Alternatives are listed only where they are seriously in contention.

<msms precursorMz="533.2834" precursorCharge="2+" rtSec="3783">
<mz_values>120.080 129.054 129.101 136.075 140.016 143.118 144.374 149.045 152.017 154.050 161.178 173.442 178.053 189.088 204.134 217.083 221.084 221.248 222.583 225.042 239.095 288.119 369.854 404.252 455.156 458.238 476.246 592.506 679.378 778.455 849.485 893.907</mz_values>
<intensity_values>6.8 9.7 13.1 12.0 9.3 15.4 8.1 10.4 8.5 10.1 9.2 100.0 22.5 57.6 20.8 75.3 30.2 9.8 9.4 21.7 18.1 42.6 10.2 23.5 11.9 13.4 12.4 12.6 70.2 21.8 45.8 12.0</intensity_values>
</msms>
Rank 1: SEAVFQTVGK (confidence 99%)
PTMs: none
Calculated monoisotopic mass: 1064.5502 Da
Mass error: +1.9 ppm
Backbone bonds with an ion: 5 of 9
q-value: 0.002
Protein: Tudor domain-containing protein 6 (Tdrd6, P61407)
Protein positions: 2087-2096
Protein's organism: Mus musculus
Annotated peaks: 204.134 is y2, 404.252 is y4, 679.378 is y6, 778.455 is y7, 849.485 is y8, 217.083 is b2, 288.119 is b3, 129.101 is y1-H2O, 189.088 is a2, 120.080 is immonium F

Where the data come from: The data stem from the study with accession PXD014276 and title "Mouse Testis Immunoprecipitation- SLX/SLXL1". Species: Mus musculus. The sample: material: testis lysate; treatment: SLX/SLXL1 antibody immunoprecipitation. Digestion of the proteins employed trypsin. Fragmentation was carried out by HCD.